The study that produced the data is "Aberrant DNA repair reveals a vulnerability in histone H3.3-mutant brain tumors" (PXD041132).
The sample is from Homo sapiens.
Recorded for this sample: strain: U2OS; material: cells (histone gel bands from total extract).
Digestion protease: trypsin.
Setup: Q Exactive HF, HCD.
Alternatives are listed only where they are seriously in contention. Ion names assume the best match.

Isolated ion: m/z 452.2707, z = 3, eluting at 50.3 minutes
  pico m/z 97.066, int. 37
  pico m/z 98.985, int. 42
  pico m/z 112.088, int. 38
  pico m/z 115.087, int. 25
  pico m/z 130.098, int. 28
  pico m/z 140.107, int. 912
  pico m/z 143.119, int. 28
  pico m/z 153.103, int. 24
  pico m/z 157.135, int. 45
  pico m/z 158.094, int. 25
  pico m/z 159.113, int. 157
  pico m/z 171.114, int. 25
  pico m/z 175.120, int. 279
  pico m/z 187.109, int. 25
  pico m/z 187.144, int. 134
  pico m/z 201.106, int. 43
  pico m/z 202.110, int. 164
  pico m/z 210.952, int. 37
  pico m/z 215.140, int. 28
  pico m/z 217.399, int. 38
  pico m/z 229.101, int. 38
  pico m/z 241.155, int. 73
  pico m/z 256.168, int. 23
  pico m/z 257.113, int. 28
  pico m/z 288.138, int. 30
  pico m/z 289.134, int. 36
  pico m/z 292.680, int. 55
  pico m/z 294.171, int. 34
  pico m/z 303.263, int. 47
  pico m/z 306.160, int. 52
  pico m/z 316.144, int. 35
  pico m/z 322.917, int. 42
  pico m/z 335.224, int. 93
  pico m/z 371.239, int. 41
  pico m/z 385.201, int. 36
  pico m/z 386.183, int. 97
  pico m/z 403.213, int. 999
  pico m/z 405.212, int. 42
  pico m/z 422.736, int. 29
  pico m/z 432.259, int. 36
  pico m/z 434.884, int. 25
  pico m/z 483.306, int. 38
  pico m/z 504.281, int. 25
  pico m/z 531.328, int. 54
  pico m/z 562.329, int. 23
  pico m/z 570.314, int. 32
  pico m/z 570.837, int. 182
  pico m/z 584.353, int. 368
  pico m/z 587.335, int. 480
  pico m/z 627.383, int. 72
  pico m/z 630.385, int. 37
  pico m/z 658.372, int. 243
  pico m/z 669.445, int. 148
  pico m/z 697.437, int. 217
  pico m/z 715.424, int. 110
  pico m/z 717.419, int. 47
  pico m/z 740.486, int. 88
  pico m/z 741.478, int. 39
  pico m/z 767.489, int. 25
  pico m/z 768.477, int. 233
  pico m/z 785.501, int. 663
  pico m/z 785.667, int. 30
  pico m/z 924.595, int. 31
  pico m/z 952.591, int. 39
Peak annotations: y1 +R = 175.120; y2 +M = 306.160; y3 +P = 403.213; y3^2 = 202.110; y4 +K[Propionyl] = 587.335; y4^2 = 294.171; y5 +A = 658.372; y9^2 = 570.837; y10^2 +I = 627.383; b2 +TI = 215.140; b3 +R = 371.239; b5 +VN = 584.353; b5^2 = 292.680; b6 +L = 697.437; b7 +A = 768.477; b8 +K[Propionyl] = 952.591; y1-NH3 = 158.094; y2-NH3 = 289.134; y3-H2O = 385.201; y3-NH3 = 386.183; y4-NH3 = 570.314; y9-NH3^2 = 562.329; a2 = 187.144; a6 = 669.445; a8 = 924.595; internal PM-CO = 201.106; internal PM = 229.101; internal AK[Propionyl] = 256.168; internal IRVN = 483.306; R-NH3 immonium = 112.088
Candidates: {"TIRVNLAK[Propionyl]PMR": "probable, 90%"}
Molecular formula: C59H107N19O15S
Calculated monoisotopic mass: 1353.7915 Da
Error: -0.9 ppm
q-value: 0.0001
Taxon: Homo sapiens
Measured neutral mass: 1353.790 Da